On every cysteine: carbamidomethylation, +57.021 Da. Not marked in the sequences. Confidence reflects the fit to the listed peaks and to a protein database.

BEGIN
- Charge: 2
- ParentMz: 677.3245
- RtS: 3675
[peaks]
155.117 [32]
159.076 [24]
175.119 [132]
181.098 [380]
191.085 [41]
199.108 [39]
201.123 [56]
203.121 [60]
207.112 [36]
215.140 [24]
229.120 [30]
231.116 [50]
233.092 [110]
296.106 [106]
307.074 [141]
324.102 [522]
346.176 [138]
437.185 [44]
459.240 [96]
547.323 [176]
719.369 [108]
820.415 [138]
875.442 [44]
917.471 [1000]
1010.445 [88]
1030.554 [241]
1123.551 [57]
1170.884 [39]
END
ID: YCLPTGDTGTIR (0.99)
Calculated mass: 1352.6395 Da; Error: -3.7 ppm; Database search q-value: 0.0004; Source protein: Coatomer subunit alpha (COP1, B8C5Y5); Stretches of unproven order: Y1-C2, G6-D7, T8-I11
Peak assignments:
* 159.08 = TG internal
* 175.12 = y1
* 181.10 = PT-H2O internal
* 199.11 = PT internal
* 215.14 = TI internal
* 296.11 = a2
* 324.10 = b2
* 437.19 = b3
* 459.24 = y9 2+
* 547.32 = y5
* 719.37 = y7
* 820.42 = y8
* 917.47 = y9
* 1030.55 = y10

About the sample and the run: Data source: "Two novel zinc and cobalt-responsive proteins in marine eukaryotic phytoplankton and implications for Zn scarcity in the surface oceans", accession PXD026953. Sample conditions: organism: Thalassiosira pseudonana; strain: CCMP1335; material: whole cells; treatment: cobalt added (no zinc); time: log phase; medium: EDTA-buffered trace metal seawater medium. Protein digestion was performed with trypsin. The mass spectrometer was Q Exactive.